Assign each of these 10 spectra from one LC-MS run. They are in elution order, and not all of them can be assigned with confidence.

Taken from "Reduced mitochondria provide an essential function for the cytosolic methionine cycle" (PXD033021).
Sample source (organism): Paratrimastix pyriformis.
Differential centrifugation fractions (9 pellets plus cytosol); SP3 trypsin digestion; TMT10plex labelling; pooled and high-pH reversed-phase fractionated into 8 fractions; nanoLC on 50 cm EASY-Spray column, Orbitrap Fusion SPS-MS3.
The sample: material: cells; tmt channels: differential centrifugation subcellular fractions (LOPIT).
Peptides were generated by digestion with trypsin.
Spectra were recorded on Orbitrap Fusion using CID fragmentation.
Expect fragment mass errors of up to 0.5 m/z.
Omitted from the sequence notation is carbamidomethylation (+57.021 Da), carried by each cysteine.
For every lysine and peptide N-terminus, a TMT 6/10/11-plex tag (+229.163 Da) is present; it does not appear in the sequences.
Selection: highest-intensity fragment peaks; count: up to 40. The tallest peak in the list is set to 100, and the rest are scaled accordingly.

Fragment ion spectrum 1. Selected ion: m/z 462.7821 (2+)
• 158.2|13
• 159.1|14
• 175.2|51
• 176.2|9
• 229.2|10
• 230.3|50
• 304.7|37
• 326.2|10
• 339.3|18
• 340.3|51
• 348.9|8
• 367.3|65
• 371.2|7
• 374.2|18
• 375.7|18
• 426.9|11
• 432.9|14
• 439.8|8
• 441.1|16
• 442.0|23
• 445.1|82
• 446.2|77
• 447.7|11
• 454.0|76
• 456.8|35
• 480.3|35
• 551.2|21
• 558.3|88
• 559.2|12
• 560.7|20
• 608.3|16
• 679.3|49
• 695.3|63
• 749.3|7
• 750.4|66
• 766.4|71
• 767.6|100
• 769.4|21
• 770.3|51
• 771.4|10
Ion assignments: 175.2 [y1+], 374.2 [y4+], 445.1 [y5+], 558.3 [y6+], 367.3 [b1+], 480.3 [b2+], 551.2 [b3+], 608.3 [b4+], 304.7 [b4++], 679.3 [b5+], 340.3 [b5++], 750.4 [b6+], 375.7 [b6++], 339.3 [a1+], 454.0 [p-H2O++], 559.2 [y6+ M+1]
Best match: HLAGAAR [0.90]

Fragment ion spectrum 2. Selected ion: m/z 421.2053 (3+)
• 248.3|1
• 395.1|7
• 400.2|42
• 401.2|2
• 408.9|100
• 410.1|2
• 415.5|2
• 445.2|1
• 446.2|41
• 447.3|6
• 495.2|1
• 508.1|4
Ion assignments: none made
Best match: no reliable match

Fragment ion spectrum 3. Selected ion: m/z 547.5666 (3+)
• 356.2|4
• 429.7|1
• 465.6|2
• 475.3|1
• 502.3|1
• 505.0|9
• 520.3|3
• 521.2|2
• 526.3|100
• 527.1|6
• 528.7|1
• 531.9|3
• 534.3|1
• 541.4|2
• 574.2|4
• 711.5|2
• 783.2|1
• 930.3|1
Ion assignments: 783.2 [y6+], 930.3 [y7+], 574.2 [b3+], 356.2 [b4++]
Best match: NMVHM[Oxidation]M[Oxidation]DECGR [0.90]

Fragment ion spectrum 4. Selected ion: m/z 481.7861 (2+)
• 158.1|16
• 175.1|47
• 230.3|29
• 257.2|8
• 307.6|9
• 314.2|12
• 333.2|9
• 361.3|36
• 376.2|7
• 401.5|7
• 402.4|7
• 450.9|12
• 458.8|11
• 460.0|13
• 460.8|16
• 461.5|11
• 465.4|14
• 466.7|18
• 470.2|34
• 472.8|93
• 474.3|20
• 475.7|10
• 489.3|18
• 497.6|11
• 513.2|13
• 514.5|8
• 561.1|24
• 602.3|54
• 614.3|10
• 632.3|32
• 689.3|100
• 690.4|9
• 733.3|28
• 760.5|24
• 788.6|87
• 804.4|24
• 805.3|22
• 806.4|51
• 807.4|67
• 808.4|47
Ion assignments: 175.1 [y1+], 402.4 [y4+], 489.3 [y5+], 602.3 [y6+], 361.3 [b1+], 474.3 [b2+], 632.3 [b4+], 689.3 [b5+], 158.1 [y1-NH3+], 257.2 [y2-NH3+], 314.2 [y3-NH3+], 614.3 [b4-H2O+], 333.2 [a1+], 760.5 [a6+], 472.8 [p-H2O++], 690.4 [b5+ M+1]
Best match: MLSAGVR [0.90]

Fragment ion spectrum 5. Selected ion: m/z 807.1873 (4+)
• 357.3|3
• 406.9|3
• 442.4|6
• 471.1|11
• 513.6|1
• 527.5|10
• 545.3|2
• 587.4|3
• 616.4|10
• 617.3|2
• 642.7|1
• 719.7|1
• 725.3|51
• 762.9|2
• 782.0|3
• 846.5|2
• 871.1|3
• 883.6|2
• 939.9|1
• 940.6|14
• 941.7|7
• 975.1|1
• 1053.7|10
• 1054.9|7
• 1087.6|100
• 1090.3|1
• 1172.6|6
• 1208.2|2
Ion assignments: 587.4 [y11++], 725.3 [y19+++], 782.0 [y21+++], 871.1 [y24+++], 616.4 [b4+], 357.3 [b5++], 406.9 [b6++], 883.6 [b7+], 442.4 [b7++], 940.6 [b8+], 471.1 [b8++], 1053.7 [b9+], 527.5 [b9++ or b3-H2O+], 617.3 [b4+ M+1], 941.7 [b8+ M+1]
Best match: MAIAPVAGIPQQQMQMQPAPVEHAVVVR [0.90]

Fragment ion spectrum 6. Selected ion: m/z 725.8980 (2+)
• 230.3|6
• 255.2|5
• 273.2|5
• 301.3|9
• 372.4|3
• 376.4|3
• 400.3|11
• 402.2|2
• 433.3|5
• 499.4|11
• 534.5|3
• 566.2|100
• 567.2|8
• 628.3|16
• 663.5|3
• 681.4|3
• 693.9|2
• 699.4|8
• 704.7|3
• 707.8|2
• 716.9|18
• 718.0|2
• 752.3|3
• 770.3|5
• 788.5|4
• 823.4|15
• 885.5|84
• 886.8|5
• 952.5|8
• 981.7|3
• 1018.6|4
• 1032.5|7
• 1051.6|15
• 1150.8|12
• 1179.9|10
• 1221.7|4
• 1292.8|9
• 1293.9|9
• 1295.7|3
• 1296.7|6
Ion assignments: none made
Best match: no confident match

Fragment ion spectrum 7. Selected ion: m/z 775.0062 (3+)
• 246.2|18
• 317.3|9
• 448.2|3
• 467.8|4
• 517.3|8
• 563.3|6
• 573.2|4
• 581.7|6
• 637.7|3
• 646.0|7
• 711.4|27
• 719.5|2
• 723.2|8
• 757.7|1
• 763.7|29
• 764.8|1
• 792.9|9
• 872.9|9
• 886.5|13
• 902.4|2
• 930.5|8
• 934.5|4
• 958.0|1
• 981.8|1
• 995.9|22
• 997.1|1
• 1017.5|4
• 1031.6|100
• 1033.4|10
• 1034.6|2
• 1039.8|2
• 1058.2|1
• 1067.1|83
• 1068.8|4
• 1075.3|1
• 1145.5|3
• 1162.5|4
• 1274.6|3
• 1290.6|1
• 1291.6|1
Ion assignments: 246.2 [y2+], 317.3 [y3+], 448.2 [y4+], 563.3 [y5+], 723.2 [y6+], 886.5 [y7+], 1033.4 [y8+], 934.5 [b7+], 467.8 [b7++], 1162.5 [b9+], 930.5 [y16-H2O++], 1034.6 [y8+ M+1]
Best match: DTSLCGAVEQM[Oxidation]YCDMAAR [0.90] or DTSLCGAVEQMYCDM[Oxidation]AAR [0.10]

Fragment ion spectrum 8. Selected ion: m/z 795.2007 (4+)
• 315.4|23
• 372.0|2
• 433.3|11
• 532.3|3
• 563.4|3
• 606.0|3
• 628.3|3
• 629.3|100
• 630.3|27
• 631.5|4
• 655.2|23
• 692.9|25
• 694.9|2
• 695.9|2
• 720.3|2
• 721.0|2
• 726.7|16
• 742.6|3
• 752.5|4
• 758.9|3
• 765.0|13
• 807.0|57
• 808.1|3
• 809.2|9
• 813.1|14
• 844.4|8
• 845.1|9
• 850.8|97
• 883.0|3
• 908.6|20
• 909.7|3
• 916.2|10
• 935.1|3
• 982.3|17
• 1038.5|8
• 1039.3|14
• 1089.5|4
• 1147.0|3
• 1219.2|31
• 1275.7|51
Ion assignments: 433.3 [y2+], 532.3 [y3+], 629.3 [y4+], 315.4 [y4++], 742.6 [y5+], 372.0 [y5++], 752.5 [b10++], 809.2 [b11++], 844.4 [b12++], 908.6 [b13++], 982.3 [b14++], 630.3 [y4+ M+1]
Best match: EGKPEGGYLNLAQFITDSGLPVGK [0.99]

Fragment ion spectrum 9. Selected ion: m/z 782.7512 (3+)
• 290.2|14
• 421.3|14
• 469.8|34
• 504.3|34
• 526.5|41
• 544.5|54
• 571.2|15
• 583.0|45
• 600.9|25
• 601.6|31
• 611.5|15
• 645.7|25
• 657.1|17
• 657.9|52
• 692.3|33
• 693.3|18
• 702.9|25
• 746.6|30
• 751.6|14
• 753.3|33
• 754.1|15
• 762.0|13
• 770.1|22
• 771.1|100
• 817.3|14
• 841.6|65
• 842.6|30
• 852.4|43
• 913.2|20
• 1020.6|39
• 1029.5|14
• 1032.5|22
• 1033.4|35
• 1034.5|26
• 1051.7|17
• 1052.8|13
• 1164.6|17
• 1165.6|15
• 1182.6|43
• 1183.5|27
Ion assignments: none made
Best match: none found

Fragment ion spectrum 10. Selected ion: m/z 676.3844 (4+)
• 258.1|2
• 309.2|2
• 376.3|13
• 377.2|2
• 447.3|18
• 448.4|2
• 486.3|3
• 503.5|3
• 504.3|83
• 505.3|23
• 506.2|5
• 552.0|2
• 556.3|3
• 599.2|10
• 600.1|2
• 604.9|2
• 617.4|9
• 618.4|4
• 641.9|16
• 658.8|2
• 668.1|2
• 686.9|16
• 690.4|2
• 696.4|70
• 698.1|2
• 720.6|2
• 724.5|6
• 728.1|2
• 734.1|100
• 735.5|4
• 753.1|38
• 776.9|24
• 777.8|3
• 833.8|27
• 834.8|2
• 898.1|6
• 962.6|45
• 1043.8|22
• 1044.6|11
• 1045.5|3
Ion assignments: 376.3 [y1+], 447.3 [y2+], 504.3 [y3+], 617.4 [y4+], 720.6 [b12++], 776.9 [b13++], 833.8 [b14++], 898.1 [b15++], 1043.8 [b17++], 486.3 [y3-H2O+], 735.5 [y11-H2O++], 377.2 [y1+ M+1], 448.4 [y2+ M+1], 505.3 [y3+ M+1], 618.4 [y4+ M+1]
Best match: QTVAGSIDTISHLLEQYIGAK [0.90]